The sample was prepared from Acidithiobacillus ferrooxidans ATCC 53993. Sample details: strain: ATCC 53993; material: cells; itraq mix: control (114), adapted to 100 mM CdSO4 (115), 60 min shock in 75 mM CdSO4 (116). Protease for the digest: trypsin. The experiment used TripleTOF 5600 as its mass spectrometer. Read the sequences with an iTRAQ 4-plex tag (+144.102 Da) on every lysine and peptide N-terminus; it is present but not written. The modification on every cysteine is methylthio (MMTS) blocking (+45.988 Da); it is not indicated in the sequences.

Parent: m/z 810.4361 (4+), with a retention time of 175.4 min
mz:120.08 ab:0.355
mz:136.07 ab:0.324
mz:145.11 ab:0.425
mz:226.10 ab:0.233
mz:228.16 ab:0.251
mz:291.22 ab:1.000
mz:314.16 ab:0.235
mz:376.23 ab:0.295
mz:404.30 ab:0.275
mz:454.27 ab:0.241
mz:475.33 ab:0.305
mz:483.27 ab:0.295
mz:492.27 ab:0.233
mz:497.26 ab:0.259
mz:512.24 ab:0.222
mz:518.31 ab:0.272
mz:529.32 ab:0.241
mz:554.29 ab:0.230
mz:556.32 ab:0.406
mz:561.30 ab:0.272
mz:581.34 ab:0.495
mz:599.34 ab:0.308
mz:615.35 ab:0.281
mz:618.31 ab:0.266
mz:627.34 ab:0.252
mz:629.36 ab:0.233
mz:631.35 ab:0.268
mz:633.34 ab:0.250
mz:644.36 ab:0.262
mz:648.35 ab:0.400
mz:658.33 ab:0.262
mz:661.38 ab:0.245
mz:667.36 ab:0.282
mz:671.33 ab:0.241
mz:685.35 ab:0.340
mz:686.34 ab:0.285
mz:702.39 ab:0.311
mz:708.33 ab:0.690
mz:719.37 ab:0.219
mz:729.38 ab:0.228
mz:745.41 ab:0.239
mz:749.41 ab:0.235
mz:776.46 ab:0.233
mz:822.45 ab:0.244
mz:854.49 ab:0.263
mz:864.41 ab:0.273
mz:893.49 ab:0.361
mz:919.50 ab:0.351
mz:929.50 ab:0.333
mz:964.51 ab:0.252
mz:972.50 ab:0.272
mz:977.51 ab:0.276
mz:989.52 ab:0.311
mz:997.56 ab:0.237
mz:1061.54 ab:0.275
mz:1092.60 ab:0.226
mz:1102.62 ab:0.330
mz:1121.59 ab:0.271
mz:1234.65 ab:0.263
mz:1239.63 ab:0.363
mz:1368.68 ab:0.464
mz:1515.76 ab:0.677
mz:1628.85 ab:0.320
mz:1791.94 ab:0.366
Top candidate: YSANQPIAIHEFLYPLLQGYDSVAIK
Probability correct: 90%
Also possible: none
Modifications: only the fixed ones
Molecular formula: C147[13C]6H232N34[15N]2O41
Explained intensity: 31%
Bond coverage: 11 of 25
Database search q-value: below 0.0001
Precursor neutral mass: 3237.715 Da
Order not fixed by the main ion series: Y1-Q5, P6-A8, H10-E11, P15-Y20, D21-V23
Labelled peaks: 120.08 = Imm-F, 136.07 = Imm-Y, 291.22 = y1, 404.30 = y2, 475.33 = y3, 554.29 = y9-NH3++, 708.33 = b5, 776.46 = y6, 972.50 = b8-NH3, 989.52 = b8, 1102.62 = b9, 1368.68 = b11, 1515.76 = b12, 1628.85 = b13, 1791.94 = b14